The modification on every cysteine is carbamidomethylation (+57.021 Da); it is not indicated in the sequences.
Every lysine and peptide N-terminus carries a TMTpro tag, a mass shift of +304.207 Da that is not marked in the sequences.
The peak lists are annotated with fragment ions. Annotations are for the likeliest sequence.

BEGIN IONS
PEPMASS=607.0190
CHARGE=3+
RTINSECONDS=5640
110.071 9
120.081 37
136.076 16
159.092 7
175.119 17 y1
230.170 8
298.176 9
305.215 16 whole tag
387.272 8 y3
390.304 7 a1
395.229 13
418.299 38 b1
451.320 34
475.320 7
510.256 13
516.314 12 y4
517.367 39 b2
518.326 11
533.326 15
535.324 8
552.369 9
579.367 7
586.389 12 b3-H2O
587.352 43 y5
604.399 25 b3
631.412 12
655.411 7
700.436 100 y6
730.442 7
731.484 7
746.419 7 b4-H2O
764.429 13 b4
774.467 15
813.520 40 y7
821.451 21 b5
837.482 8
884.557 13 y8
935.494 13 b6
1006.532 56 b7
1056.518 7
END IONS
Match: IVSCGNAIIAEVLR (almost certain)
Precursor mass error: -0.3 ppm
Share of listed intensity explained: 65%
Cleavages seen: 12 of 13
Taxon: Rattus norvegicus
Stretches of unproven order: V12-L13

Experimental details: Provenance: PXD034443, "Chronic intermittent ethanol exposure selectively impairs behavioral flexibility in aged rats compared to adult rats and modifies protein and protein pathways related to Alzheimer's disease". The sample was obtained from Rattus norvegicus. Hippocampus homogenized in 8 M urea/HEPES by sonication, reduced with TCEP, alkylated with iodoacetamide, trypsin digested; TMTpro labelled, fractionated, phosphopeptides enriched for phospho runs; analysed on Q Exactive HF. The proteins had been digested by trypsin. The mass spectrometer used for acquisition was Q Exactive HF.